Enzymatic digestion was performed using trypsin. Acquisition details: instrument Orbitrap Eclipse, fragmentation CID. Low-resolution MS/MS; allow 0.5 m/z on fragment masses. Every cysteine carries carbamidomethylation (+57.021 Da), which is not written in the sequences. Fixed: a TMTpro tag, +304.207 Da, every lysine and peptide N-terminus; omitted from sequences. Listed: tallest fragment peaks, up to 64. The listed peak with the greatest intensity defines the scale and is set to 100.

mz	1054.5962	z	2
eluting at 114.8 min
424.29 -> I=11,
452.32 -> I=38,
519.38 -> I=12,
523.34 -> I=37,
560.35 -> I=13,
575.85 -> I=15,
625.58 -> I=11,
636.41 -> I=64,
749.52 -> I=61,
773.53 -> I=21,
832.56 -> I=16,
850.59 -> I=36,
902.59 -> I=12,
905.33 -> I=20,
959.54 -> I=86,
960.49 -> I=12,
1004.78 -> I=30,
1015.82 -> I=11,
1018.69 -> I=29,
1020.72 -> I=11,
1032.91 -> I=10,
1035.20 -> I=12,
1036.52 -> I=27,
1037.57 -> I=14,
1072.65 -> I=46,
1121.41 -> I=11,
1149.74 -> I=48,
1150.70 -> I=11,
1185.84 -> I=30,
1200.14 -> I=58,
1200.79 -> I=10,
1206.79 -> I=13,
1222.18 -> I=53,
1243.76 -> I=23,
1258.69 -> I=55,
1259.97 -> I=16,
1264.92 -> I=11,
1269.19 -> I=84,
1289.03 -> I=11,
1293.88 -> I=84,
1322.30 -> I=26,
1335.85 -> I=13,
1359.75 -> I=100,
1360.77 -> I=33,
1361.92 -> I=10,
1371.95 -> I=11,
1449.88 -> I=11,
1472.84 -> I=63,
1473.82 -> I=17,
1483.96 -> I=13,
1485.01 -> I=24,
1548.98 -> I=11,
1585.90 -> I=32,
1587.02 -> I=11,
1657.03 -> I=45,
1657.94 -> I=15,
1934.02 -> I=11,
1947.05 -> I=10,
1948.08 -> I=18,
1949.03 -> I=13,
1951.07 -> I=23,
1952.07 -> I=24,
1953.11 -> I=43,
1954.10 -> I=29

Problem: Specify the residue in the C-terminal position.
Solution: Arginine, i.e. R.

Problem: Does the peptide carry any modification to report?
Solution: No, nothing to report.

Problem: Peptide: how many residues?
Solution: Peptide length = 16 residues.

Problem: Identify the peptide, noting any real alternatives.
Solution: FALITWIGENVSGLQR
Estimated probability: 0.99

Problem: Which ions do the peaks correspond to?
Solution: 1359.75 (y12) | 959.54 (y9) | 636.41 (b3) | 1472.84 (y13) | 749.52 (b4) | 1258.69 (y11) | 1149.74 (b7) | 1072.65 (y10) | 1657.03 (y15) | 452.32 (b1) | 523.34 (b2) | 850.59 (b5) | 1360.77 (y12 13C) | 1585.90 (y14) | 1018.69 (b6-H2O) | 1036.52 (b6) | 773.53 (y7) | 1473.82 (y13 13C) | 832.56 (b5-H2O) | 1657.94 (y15 13C) | 1037.57 (b6 13C) | 1335.85 (b9) | 1206.79 (b8) | 560.35 (y5) | 960.49 (y9 13C) | 902.59 (y8) | 1548.98 (b11) | 1587.02 (y14 13C) | 1150.70 (b7 13C) | 424.29 (a1) | 1934.02 (b15) | 1449.88 (b10)

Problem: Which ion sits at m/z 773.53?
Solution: Peak m/z 773.53 -> y7: the last 7 residues (NVSGLQR), charge 1+.